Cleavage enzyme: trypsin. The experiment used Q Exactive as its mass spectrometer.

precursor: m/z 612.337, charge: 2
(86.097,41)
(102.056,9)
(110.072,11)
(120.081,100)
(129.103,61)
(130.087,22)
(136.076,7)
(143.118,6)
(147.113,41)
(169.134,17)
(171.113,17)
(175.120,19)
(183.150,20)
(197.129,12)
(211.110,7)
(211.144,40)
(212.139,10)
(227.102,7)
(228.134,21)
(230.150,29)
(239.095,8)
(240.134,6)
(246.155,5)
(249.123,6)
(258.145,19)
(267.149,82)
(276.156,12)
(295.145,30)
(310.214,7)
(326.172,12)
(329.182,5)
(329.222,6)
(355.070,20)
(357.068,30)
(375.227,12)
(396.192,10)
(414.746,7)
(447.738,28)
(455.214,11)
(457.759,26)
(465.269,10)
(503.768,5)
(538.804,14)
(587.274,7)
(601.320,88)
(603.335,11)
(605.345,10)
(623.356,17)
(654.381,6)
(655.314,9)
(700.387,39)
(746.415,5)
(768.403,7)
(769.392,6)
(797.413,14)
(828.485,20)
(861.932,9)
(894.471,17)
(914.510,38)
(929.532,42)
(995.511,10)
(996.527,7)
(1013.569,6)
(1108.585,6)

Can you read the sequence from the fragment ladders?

The precursor sits at m/z 612.337 with charge 2+, so the neutral mass is 1222.659 Da.

The y series is read from the C-terminus and starts from water plus a proton (19.018):
y1 147.113: +128.095 = K
y2 276.156: +129.043 = E
y3 375.227: +99.071 = V
y5 601.320: +226.093 = possibly E + P
y6 700.387: +99.067 = V
y7 828.485: +128.098 = K
y8 929.532: +101.047 = T
Last y ion to MH+: 294.13 = perhaps F + F

b ions: N-terminus first, starting mass one proton (1.007):
b2 295.145: +294.138 = perhaps F + F
b3 396.192: +101.047 = T
b5 623.356: +227.164 = possibly K + V

Together the steps give [294.138 Da]TKV[226.093 Da]VEK, with each open stretch written as its mass.

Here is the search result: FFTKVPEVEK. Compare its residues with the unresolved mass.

FF accounts for the 294.138 gap (calc. 294.137).
PE accounts for the 226.093 gap (calc. 226.095).
Calculated mass 1222.660 Da; observed 1222.659 Da.

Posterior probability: 0.99
Peak assignments: [(102.056, "imm. E"), (120.081, "imm. F"), (129.103, "y1-H2O"), (130.087, "y1-NH3"), (147.113, "y1"), (169.134, "internal VP-CO"), (197.129, "internal VP"), (212.139, "internal TK-H2O"), (227.102, "internal PE"), (230.150, "internal TK"), (249.123, "internal FT"), (258.145, "y2-H2O"), (267.149, "a2"), (276.156, "y2"), (295.145, "b2"), (326.172, "internal VPE"), (329.222, "internal TKV"), (375.227, "y3"), (396.192, "b3"), (414.746, "y7++"), (455.214, "internal PEVE"), (465.269, "y8++"), (538.804, "y9++"), (601.320, "y5"), (603.335, "precursor-H2O++"), (605.345, "b5-H2O"), (623.356, "b5"), (700.387, "y6"), (828.485, "y7"), (929.532, "y8")]